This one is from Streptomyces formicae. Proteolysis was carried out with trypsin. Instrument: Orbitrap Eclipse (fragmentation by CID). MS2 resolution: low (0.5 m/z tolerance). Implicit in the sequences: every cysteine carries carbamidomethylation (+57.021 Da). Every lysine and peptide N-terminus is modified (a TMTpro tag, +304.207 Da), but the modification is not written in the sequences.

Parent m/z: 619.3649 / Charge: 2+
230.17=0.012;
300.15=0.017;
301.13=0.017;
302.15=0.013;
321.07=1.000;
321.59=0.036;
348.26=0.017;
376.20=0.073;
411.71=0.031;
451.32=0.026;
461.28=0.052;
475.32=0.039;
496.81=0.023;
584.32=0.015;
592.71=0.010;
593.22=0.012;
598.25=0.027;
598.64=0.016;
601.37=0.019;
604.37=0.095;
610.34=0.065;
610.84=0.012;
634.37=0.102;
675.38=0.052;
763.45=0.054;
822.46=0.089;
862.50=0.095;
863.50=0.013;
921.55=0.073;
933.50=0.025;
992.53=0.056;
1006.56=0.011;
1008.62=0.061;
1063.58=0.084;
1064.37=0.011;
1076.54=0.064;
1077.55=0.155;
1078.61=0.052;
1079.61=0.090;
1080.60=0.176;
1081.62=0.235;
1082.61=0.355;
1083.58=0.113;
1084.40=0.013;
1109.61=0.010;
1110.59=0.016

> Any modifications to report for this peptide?
No reportable modification.

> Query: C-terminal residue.
Arginine, R.

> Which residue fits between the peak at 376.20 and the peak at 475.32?
The distance between the peaks is 99.12, which fits the residue mass of valine (V), 99.07.

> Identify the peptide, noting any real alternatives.
AVEAFVAAR (almost certain)

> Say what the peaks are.
634.37 is y6; 763.45 is y7; 862.50 is y8; 376.20 is b1; 475.32 is b2; 604.37 is b3; 675.38 is b4; 822.46 is b5; 921.55 is b6; 992.53 is b7; 1063.58 is b8; 348.26 is a1; 610.34 is prec-H2O^2+; 863.50 is y8 isotope

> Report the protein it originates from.
2-amino-3-ketobutyrate coenzyme A ligase (kbl, A0A291QKF1), residues 386 to 394.

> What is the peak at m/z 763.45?
m/z 763.45 is y7: the last 7 residues (EAFVAAR), charge 1+.

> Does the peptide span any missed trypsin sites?
No missed sites.